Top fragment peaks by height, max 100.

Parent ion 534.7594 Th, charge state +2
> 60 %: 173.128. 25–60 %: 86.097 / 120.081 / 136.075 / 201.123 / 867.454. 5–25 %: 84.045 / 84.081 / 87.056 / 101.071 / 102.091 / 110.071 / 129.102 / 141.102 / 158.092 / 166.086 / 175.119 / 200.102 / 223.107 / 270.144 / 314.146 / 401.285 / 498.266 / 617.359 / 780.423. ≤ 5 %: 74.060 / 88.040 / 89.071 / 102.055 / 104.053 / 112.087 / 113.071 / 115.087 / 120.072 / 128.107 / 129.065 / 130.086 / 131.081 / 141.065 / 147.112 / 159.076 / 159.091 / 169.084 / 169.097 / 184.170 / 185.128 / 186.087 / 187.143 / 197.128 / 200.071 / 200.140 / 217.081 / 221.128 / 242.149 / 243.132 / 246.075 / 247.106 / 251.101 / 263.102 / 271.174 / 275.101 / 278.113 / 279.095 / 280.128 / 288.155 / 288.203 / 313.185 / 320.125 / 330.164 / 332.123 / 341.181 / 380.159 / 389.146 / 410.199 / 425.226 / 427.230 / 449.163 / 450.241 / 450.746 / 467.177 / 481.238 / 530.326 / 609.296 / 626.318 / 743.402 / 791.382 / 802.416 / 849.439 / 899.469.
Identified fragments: 84.05 is imm Q-NH3, 86.10 is imm L/I, 87.06 is a1, 101.07 is imm Q, 120.08 is imm F, 136.08 is imm Y, 158.09 is a2, 166.09 is y1, 186.09 is b2, 263.10 is y2-NH3, 280.13 is y2, 313.19 is int. AQL, 314.15 is b3, 410.20 is b4-NH3, 427.23 is b4, 481.24 is b5-NH3, 498.27 is b5, 609.30 is b6-NH3, 626.32 is b6
Possible peptides:
1) NAQLAQYNF (very likely, 90%)
PTMs: none
Elemental formula: C48H69N13O15
Calculated mass: 1067.5036 Da
Precursor error: +0.6 ppm
Matched intensity: 35%
Termini: one end was not made by the enzyme

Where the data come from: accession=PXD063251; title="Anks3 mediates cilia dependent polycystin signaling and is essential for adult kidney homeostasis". This one is from Mus musculus. Conditions of this sample: strain: Pkd1 flox/flox; Pax8rtTA; TetOCre; material: primary kidney cell culture; extract: anti-Anks3 immunoprecipitate, 75 kDa gel band. Digestion protease: trypsin. Measured on Q Exactive Plus.